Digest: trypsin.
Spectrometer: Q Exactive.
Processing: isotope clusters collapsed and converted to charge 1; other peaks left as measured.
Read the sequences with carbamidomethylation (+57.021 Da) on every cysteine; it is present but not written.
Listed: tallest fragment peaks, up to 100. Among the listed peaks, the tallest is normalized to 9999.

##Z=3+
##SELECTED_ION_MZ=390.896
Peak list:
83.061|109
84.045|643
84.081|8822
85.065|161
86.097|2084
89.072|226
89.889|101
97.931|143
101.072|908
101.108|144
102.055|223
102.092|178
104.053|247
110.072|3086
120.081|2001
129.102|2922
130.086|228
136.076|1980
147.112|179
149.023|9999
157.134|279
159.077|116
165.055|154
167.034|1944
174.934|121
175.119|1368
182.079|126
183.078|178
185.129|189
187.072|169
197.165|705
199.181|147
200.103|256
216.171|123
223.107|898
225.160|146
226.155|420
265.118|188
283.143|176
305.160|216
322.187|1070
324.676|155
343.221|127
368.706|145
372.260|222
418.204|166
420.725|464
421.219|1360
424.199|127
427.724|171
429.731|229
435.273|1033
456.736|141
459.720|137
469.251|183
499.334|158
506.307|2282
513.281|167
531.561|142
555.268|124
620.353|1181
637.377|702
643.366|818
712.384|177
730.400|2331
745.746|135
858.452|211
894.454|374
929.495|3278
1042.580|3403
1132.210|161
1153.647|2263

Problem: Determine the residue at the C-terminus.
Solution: Residue: arginine (R).

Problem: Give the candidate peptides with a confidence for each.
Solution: KLAQSHAIFR - near certain

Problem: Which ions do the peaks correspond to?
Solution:
  175.119 y1
  322.187 y2
  435.273 y3
  506.307 y4
  643.366 y5
  730.400 y6
  858.452 y7
  429.731 y7++
  929.495 y8
  1042.580 y9
  368.706 b7++
  305.160 y2-NH3
  712.384 y6-H2O
  420.725 y7-H2O++
  421.219 y7-NH3++
  456.736 y8-NH3++
  513.281 y9-NH3++
  225.160 b2-NH3
  324.676 b6-NH3++
  101.108 a1
  84.045 imm(Q-NH3)
  84.081 imm(K-NH3)
  86.097 imm(L/I)
  101.072 imm(Q)
  110.072 imm(H)
  120.081 imm(F)

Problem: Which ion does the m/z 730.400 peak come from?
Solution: The identity of the m/z 730.400 peak is y6: the last 6 residues (SHAIFR), charge 1+.